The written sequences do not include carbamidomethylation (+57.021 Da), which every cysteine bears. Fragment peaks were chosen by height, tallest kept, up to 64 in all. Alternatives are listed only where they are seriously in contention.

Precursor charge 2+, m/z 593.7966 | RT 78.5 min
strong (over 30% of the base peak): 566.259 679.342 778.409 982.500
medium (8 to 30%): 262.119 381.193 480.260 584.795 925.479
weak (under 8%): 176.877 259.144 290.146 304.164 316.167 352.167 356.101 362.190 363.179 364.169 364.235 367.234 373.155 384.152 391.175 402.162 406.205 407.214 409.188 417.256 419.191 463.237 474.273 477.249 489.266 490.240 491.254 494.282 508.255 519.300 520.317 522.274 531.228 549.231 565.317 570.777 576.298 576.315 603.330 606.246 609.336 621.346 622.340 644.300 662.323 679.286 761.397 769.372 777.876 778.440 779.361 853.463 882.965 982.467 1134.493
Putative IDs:
1) GFGFVLFEDR [very high]
Modifications: none | Calculated monoisotopic mass: 1185.5819 Da | Explained intensity: 82% | Order taken from the database: G1-F2, D9-R10
Marked peaks: b3 (262.119) | y2 (290.146) | internal-GFV (304.164) | internal-FGF (352.167) | y6-NH3^2 (381.193) | b4-H2O (391.175) | y3-NH3 (402.162) | b4 (409.188) | y3 (419.191) | a5 (480.260) | b5-H2O (490.240) | b5 (508.255) | y4-NH3 (549.231) | y4 (566.259) | parent-H2O^2 (584.795) | b6-H2O (603.330) | b6 (621.346) | y5 (679.342) | y6 (778.409) | y7 (925.479) | y8 (982.500)

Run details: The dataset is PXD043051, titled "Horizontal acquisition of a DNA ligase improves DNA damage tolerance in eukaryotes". The sample analysed here came from Adineta vaga. For digestion, trypsin was used. Run on timsTOF Pro.